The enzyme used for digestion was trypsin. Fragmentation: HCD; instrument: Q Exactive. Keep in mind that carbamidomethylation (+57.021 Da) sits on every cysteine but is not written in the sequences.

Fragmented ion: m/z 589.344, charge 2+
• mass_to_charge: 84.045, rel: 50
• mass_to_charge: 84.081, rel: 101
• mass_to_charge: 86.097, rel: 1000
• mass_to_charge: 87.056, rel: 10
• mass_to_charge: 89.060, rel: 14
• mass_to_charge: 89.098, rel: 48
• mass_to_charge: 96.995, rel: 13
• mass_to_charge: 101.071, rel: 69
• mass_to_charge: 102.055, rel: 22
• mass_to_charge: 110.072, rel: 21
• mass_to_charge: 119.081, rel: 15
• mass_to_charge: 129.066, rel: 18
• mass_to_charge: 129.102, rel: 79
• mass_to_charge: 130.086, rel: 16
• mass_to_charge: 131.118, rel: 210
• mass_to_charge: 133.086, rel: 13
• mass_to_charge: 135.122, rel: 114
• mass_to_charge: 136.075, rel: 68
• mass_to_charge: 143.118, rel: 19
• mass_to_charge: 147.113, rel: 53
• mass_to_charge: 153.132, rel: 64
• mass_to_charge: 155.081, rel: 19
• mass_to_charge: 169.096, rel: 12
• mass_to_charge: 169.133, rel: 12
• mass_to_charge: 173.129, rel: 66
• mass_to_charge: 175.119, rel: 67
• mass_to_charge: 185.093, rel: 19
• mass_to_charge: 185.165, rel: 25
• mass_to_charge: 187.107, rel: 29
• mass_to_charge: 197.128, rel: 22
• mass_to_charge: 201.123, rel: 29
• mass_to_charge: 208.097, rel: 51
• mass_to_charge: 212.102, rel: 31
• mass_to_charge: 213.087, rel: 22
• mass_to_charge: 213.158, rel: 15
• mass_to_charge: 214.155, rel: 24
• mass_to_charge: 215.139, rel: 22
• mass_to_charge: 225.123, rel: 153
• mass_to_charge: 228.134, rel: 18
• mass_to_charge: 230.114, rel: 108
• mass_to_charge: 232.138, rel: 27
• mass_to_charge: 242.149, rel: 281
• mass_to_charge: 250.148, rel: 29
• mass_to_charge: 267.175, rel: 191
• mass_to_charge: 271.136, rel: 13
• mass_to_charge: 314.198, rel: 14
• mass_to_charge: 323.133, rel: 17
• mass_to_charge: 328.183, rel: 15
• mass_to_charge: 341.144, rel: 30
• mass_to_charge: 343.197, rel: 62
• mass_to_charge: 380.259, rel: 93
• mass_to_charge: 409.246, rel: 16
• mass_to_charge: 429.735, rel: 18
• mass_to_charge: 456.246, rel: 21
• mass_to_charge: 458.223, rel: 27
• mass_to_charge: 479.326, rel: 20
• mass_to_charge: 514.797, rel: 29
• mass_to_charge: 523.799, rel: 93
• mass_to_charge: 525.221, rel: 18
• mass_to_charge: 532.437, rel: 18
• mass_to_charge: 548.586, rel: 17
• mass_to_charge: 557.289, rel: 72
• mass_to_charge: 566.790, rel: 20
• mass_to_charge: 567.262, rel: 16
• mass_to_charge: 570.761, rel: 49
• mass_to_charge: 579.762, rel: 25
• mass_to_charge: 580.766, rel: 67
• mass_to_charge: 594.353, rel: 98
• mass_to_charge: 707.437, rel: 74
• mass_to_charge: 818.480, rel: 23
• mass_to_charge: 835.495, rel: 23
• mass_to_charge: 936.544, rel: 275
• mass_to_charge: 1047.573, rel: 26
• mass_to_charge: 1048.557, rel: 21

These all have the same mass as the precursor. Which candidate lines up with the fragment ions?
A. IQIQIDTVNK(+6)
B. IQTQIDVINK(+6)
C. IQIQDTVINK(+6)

B: IQTQIDVINK(+6).

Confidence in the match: firm, 99%
Fragment annotation:
mz,ion
84.05,Imm-Q-NH3
86.10,Imm-L/I
87.06,Imm-N
101.07,Imm-Q
135.12,y1-H2O
153.13,y1
185.17,internal VI-CO
212.10,internal QT-H2O
213.16,internal VI
214.16,a2
225.12,b2-NH3
228.13,internal IN
230.11,internal QT
242.15,b2
250.15,y2-NH3
267.18,y2
328.18,internal IDV
343.20,b3
380.26,y3
409.25,y7-H2O^2
456.25,internal QIDV
458.22,internal TQID
479.33,y4
523.80,y9-H2O^2
594.35,y5
707.44,y6
835.50,y7
936.54,y8
1047.57,y9-NH3